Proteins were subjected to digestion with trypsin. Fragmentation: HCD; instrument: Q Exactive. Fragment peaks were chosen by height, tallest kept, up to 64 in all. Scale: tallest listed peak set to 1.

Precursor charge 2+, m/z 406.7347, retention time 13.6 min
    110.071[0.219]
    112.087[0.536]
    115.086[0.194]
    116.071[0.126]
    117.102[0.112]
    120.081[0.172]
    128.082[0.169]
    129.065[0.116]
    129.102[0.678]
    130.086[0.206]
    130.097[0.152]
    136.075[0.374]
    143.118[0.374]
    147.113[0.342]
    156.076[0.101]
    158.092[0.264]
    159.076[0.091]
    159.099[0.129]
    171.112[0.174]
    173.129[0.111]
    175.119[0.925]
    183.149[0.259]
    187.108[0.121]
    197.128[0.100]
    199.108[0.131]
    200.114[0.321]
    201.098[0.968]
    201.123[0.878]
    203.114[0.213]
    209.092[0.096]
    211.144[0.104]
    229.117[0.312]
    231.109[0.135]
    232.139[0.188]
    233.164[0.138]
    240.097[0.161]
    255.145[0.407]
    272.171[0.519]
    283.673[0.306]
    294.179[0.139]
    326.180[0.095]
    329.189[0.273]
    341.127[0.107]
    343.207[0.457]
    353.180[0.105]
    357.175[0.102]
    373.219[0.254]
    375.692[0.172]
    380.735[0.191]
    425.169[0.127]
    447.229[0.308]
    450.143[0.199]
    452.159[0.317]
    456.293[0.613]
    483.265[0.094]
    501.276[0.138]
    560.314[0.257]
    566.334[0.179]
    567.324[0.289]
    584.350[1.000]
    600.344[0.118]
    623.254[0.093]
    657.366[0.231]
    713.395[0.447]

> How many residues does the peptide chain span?
Peptide length = 7 residues.

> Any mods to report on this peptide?
The answer is no.

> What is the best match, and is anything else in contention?
  VEQLAPR: 0.99

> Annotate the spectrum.
imm R-17 (112.087), y1-17 (158.092), y1 (175.119), a2 (201.123), b2 (229.117), y2-17 (255.145), y2 (272.171), y3-17 (326.180), y3 (343.207), b3 (357.175), y4 (456.293), y5-17 (567.324), y5 (584.350), y6 (713.395)

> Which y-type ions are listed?
y1, y2, y3, y4, y5 and y6.

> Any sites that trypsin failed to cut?
No site was missed.

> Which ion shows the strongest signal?
m/z: 584.350 | Ion: y5 | Description: the last 5 residues (QLAPR), charge 1+

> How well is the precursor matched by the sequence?
The error is -0.4 ppm relative to the theoretical m/z of 406.7349.